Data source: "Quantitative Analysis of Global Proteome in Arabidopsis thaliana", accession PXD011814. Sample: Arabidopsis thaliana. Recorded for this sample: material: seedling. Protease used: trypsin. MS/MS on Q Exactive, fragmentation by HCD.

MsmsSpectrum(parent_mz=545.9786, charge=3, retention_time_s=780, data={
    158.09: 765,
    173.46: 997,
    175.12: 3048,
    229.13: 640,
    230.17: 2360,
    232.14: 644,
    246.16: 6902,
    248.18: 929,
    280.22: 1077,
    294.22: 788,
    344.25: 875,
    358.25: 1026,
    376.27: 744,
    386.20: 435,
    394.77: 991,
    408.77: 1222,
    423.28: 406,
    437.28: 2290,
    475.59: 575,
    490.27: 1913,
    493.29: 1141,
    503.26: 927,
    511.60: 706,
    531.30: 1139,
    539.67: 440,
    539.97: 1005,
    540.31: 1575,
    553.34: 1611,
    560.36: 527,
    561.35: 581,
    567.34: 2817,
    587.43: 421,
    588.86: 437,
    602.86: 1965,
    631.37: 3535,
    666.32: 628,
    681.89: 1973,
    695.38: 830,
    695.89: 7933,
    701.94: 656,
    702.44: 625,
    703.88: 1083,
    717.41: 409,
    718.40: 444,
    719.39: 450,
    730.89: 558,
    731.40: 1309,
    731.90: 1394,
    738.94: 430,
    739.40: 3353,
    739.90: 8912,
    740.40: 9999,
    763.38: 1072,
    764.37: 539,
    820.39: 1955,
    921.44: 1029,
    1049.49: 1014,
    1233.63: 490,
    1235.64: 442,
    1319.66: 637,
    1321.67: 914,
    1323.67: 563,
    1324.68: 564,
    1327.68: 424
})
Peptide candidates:
  (+229.16)-K(+229.16)QTGPYAGEAR | near certain, 99%
Chemical formula: C66[13C]8H120N18[15N]2O21
Error: -0.4 ppm
Intensity explained: 45%
Cleavages seen: 10 of 10
Order not fixed by the main ion series: none
Ions assigned: 158.09 [y1-NH3+], 175.12 [y1+], 229.13 [y2-NH3+], 230.17 [intact tag], 246.16 [y2+], 294.22 [b1++], 358.25 [b2++], 408.77 [b3++], 437.28 [b4++], 503.26 [y5+], 539.97 [precursor-H2O+++], 540.31 [precursor-NH3+++], 567.34 [b6++], 587.43 [b1+], 602.86 [b7++], 631.37 [b8++], 666.32 [y6+], 695.89 [b9++], 763.38 [y7+], 820.39 [y8+], 921.44 [y9+]